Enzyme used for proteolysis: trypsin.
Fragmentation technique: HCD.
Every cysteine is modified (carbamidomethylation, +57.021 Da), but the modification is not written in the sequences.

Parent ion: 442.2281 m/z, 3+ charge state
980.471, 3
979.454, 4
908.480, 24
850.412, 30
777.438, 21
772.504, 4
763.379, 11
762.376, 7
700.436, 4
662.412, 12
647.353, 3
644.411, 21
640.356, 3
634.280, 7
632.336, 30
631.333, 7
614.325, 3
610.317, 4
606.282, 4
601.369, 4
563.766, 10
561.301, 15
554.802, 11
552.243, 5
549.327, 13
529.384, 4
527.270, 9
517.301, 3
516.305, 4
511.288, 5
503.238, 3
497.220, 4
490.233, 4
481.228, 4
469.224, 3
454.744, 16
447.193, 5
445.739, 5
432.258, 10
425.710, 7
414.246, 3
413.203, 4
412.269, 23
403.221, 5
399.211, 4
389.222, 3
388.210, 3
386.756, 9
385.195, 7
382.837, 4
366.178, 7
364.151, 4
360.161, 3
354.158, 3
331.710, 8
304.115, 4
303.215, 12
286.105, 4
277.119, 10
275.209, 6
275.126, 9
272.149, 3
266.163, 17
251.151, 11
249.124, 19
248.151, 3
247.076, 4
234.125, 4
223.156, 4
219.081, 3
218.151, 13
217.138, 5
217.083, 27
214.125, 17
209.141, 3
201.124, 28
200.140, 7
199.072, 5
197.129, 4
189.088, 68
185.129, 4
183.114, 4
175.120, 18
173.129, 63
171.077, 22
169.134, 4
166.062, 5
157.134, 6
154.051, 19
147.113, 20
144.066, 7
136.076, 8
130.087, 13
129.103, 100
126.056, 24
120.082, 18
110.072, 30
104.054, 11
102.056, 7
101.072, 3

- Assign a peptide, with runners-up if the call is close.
  SESLMDIHHKK
Confidence in the match: confident

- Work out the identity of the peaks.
  imm E 102.056
imm M 104.054
imm H 110.072
y1-H2O 129.103
y1-NH3 130.087
y1 147.113
a2 189.088
b2-H2O 199.072
b2 217.083
y2 275.209
b3-H2O 286.105
b3 304.115
y5++ 331.710
internal-LMD 360.161
internal-DIH 366.178
internal-IHH 388.210
y6++ 389.222
internal-HHK 403.221
y3 412.269
y7-H2O++ 445.739
internal-SLMD 447.193
y7++ 454.744
internal-MDIH 497.220
internal-DIHH 503.238
y8++ 511.288
internal-IHHK 516.305
y4 549.327
y9++ 554.802
y10-H2O++ 610.317
y5 662.412
y6 777.438
y7 908.480

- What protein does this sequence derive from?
  GPALPP motifs-containing protein 1 (GPALPP1, Q8IXQ4, Homo sapiens), residues 273 to 283.

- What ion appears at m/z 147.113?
  Identity of m/z 147.113: y1 - the last residue (K), charge 1+.